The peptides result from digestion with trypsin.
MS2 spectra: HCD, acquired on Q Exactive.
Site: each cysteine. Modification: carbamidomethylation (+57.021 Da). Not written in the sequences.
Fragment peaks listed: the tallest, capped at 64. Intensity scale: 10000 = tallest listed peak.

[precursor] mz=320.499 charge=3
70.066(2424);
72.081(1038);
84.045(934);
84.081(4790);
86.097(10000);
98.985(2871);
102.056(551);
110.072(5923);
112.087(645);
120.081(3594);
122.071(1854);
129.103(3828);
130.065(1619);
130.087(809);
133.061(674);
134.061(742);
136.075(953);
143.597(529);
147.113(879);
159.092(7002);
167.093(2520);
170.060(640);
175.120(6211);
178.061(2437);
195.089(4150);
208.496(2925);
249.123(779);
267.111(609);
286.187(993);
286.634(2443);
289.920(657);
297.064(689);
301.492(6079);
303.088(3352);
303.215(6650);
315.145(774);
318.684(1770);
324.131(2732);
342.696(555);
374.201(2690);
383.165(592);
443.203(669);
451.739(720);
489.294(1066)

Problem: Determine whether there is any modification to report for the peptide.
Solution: The answer is no.

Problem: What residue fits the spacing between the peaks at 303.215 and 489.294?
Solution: Gap: 186.079 | Match: tryptophan (W) | Residue mass: 186.079

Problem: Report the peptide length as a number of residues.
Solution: Length: 7 residues.

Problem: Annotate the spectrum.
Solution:
immonium E-H2O 84.045
immonium K-NH3 84.081
immonium E 102.056
immonium H 110.072
immonium R-NH3 112.087
immonium F 120.081
y2-NH3 2+ 143.597
immonium W 159.092
a2 167.093
y1 175.120
b2 195.089
internal HE 267.111
y2-NH3 286.187
y6 3+ 301.492
y2 303.215
y4 2+ 318.684
b3 324.131
y5-H2O 2+ 374.201
y6 2+ 451.739
y3 489.294

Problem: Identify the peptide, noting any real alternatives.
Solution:
  GHEFWKR: 99%